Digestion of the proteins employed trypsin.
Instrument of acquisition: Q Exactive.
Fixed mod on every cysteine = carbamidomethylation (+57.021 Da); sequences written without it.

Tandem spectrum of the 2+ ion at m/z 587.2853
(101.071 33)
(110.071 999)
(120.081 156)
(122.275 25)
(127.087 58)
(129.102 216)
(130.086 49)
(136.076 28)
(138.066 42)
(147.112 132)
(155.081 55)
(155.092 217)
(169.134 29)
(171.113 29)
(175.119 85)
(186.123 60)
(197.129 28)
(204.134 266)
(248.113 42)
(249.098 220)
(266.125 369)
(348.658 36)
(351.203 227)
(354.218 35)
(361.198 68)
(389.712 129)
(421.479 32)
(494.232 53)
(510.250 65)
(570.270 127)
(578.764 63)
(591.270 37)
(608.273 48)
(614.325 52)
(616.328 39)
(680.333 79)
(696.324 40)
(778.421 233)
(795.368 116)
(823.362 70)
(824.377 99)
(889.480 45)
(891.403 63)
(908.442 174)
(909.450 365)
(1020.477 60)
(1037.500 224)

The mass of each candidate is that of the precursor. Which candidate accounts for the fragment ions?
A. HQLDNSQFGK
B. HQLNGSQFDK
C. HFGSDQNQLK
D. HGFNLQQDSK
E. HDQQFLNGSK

A fits best.

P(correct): 0.99
Assigned peaks:
101.07,imm Q
110.07,imm H
120.08,imm F
129.10,y1-18
130.09,y1-17
147.11,y1
186.12,y2-18
204.13,y2
248.11,b2-18
249.10,b2-17
266.13,b2
351.20,y3
361.20,b3-18
494.23,b4
510.25,y9-17^2
578.76,prec-17^2
608.27,b5
680.33,y6
795.37,y7
823.36,b7
891.40,y8-17
908.44,y8